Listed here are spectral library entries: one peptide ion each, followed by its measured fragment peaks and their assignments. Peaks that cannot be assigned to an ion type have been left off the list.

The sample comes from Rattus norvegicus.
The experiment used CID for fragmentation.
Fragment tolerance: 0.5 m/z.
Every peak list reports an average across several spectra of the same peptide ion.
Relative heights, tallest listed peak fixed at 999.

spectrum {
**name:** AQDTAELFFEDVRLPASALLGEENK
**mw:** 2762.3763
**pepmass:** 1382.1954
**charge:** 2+
m/e          Relative     Ion
======================================
576.30       72           y5
1074.80      121          y19 2+
1128.60      188          y11
1129.50      108          y11 M+1
1225.30      422          y22 2+
1241.60      93           y12
1267.30      154          b11
1268.40      79           b11 M+1
1282.70      113          y23 2+
1478.70      60           y14-H2O
1479.70      102          y14-NH3
1480.80      62           y14-NH3 M+1
1496.80      999          y14
1497.80      690          y14 M+1
1522.60      124          b13
1523.60      88           b13 M+1
1594.70      55           y15-NH3
1611.80      131          y15
1612.80      114          y15 M+1
1635.70      208          b14
1636.70      144          b14 M+1
1740.80      58           y16
1741.80      69           y16 M+1
1803.80      60           b16
1887.90      131          y17
1889.00      122          y17 M+1
1962.00      56           b18
}
Estimated probability: 99%